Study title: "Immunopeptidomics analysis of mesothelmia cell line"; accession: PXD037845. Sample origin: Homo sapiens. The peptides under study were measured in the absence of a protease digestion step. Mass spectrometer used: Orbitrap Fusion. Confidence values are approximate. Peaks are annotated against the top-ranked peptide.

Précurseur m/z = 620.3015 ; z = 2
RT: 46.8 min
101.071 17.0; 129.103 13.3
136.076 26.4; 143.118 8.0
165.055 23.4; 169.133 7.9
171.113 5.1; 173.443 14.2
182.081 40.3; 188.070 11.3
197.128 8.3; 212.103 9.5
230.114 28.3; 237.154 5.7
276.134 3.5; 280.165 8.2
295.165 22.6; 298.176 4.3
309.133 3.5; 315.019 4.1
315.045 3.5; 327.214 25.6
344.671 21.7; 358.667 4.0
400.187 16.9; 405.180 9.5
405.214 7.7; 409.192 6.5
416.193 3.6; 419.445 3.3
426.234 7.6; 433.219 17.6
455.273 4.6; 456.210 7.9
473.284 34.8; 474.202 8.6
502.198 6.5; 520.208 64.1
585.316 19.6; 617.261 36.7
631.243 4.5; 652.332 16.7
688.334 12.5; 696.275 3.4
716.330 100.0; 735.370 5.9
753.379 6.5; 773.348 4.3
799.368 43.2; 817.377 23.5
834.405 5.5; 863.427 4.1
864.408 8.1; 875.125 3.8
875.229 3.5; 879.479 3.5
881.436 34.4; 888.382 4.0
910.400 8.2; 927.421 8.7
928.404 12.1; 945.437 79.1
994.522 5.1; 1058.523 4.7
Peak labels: 182.081 [y1+], 295.165 [y2+], 405.180 [b3+], 520.208 [b4+], 617.261 [b5+], 309.133 [b5++], 716.330 [b6+], 358.667 [b6++], 817.377 [b7+], 409.192 [b7++], 945.437 [b8+], 1058.523 [b9+], 405.214 [y3-H2O+], 456.210 [b4-CH4SO+], 502.198 [b4-H2O+], 652.332 [b6-CH4SO+], 753.379 [b7-CH4SO+], 799.368 [b7-H2O+], 400.187 [b7-H2O++], 881.436 [b8-CH4SO+], 927.421 [b8-H2O+], 928.404 [b8-NH3+], 994.522 [b9-CH4SO+], 688.334 [a6+], 169.133 [internal-PV-CO], 197.128 [internal-PV], 212.103 [internal-TQ-H2O], 230.114 [internal-TQ], 280.165 [internal-PVT-H2O], 298.176 [internal-PVT], 426.234 [internal-PVTQ], 101.071 [Imm-Q], 136.076 [Imm-Y]
Proposed peptide: KEM(ox)DPVTQLY
Posterior probability: 0.99
Competing matches: none
Modified residues: oxidation on M3; Molecular formula: C54H86N12O19S; Calculated mass: 1238.5853 Da; Error: +2.5 ppm; Share of listed intensity explained: 70%; Cleavages seen: 7 of 9; Species: Homo sapiens; Residues the ladder does not order: K1-M3